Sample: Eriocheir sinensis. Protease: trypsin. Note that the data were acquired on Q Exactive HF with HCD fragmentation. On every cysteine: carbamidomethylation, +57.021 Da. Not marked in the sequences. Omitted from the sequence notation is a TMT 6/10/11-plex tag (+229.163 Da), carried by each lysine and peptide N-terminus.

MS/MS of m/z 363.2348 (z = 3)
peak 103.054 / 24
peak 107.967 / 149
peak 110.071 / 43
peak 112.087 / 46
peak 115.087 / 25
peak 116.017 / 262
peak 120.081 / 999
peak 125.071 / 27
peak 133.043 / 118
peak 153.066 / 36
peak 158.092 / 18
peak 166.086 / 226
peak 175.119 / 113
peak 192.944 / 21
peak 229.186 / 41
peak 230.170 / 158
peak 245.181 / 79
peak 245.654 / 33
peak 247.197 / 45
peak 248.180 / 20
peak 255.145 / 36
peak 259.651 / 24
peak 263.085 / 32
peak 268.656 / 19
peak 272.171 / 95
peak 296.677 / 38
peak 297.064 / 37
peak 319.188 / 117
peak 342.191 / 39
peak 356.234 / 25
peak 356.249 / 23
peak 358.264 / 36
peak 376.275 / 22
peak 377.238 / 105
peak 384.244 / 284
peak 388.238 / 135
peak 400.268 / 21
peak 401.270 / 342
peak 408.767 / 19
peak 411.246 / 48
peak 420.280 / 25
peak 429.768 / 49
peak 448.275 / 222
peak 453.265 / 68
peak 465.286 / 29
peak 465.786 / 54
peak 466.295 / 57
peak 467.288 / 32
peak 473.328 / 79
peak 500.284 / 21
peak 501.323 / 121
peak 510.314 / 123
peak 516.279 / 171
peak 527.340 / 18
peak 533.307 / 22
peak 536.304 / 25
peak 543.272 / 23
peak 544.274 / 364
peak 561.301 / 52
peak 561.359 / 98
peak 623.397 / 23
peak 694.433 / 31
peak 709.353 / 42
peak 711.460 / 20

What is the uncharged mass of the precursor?
Applying (m/z − 1.00728) × 3 yields 1086.683 Da.

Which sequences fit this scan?
FAIVRPR
Confidence in the match: confident
Not ruled out: none

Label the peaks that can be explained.
120.081: immonium F
448.275: b2
230.170: cleaved tag
510.314: y4-NH3
175.119: y1
377.238: b1
561.359: b3
272.171: y2
411.246: y3-NH3
112.087: immonium R-NH3
255.145: y2-NH3
694.433: y6-NH3
356.234: y6++
420.280: a2
623.397: y5-NH3
711.460: y6
408.767: b5++
527.340: y4
158.092: y1-NH3

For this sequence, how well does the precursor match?
Calc. m/z 363.2361, error -3.6 ppm.

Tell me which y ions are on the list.
y1, y2, y4 and y6.

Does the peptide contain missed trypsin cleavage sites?
Missed sites: 0.

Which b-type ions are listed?
b1, b2, b3 and b5.